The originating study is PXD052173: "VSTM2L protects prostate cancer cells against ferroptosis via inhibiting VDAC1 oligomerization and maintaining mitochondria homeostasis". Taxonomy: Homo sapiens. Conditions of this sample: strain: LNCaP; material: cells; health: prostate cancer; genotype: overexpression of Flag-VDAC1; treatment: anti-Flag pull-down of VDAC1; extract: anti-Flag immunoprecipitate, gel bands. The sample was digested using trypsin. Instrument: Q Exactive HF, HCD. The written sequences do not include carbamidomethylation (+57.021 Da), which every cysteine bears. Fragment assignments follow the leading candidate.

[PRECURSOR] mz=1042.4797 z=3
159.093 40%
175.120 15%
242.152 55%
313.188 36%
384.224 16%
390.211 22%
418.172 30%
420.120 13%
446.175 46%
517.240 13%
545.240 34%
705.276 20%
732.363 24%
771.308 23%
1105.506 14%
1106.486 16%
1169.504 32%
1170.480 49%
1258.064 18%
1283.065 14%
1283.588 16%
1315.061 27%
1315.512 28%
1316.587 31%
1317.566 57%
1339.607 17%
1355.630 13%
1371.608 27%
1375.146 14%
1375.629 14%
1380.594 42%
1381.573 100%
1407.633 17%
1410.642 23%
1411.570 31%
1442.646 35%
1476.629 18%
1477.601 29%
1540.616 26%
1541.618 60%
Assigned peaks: 242.152 [b2] | 313.188 [b3] | 1442.646 [y30^2] | 545.240 [y6-NH3] | 1315.061 [y27^2] | 1371.608 [y28^2] | 732.363 [y8] | 1410.642 [y30-CH4SO^2] | 390.211 [y4] | 1339.607 [y28-CH4SO^2] | 384.224 [b4] | 175.120 [y1] | 1283.065 [y27-CH4SO^2] | 1355.630 [y15]
Peptide matches:
- LQAALDDEEAGGRPAM[Oxidation]EPGN[Ammonia-loss]GSLDLGGDSAGR (0.30)